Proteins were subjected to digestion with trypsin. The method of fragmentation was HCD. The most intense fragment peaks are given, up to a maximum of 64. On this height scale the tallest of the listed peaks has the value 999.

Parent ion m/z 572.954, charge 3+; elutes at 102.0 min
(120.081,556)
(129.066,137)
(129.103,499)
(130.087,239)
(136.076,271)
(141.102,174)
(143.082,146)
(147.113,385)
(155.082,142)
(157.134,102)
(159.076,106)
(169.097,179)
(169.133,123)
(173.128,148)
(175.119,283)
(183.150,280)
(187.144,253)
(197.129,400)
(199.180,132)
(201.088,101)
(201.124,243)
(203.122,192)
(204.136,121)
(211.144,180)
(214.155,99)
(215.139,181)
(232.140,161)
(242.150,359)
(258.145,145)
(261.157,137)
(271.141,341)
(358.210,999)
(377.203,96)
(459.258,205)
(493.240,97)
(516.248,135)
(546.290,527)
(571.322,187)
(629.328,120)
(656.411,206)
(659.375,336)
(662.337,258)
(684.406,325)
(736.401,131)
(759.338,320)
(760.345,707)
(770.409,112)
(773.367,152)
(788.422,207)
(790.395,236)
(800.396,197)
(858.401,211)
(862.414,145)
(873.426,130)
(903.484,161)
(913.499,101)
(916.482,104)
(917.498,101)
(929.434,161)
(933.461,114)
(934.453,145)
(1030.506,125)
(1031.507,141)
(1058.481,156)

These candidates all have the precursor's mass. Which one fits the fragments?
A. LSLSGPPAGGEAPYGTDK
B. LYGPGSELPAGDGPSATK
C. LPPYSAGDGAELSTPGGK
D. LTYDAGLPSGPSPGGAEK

LPPYSAGDGAELSTPGGK, candidate C. Tally of matched b and y ions: 2 for A, 1 for B, 16 for C and 2 for D.

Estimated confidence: 0.99
Explained peaks: 147.113 = y1 +K; 204.136 = y2 +G; 261.157 = y3 +G; 358.210 = y4 +P; 459.258 = y5 +T; 546.290 = y6 +S; 659.375 = y7 +L; 788.422 = y8 +E; 916.482 = y10 +GA; 1031.507 = y11 +D; 516.248 = y11²⁺; 211.144 = b2 +LP; 629.328 = b6; 858.401 = b9 +GDG; 929.434 = b10 +A; 1058.481 = b11 +E; 129.103 = y1-H2O; 130.087 = y1-NH3; 770.409 = y8-H2O; 183.150 = a2; 136.076 = immonium Y